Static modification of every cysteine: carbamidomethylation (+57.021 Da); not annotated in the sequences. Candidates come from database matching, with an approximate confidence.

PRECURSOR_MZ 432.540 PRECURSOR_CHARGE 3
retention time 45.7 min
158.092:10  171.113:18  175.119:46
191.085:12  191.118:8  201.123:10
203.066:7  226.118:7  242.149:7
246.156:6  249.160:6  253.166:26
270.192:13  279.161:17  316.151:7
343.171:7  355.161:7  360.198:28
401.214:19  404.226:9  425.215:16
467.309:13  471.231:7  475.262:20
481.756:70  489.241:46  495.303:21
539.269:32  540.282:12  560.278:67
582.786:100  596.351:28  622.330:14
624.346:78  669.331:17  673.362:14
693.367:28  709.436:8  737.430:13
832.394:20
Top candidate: MSDLYERPER (prob. 99%)
Calculated monoisotopic mass: 1294.5976 Da
Explained intensity: 42%
Protein: Threonine synthase (thrC, Q5LNY2)
Position in protein: 433-442
Neutral mass: 1294.598 Da
Order not fixed by the main ion series: Y5-E6, P8-E9
Explained peaks: 158.09 (y1-NH3), 175.12 (y1), 191.09 (a2), 203.07 (SD internal), 279.16 (y4^2), 316.15 (SDL internal), 401.21 (y3), 425.22 (y6^2), 481.76 (y7^2), 539.27 (y8^2), 582.79 (y9^2), 669.33 (y5-NH3), 832.39 (y6-NH3)
Likely also present: LRPGAELAENAR (3+, m/z 432.91): 246.16 (y2), 270.19 (b2), 360.20 (y3), 489.24 (y4), 495.30 (b5), 560.28 (y5), 624.35 (b6), 673.36 (y6), 737.43 (b7)

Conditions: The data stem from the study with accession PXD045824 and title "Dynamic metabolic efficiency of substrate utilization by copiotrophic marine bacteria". The study's record names Alteromonas macleodii and Ruegeria pomeroyi DSS-3. Experimental condition: strain: DSS-3; material: cells; medium: glucose + acetate. The digestion used trypsin. Recorded on Orbitrap Fusion.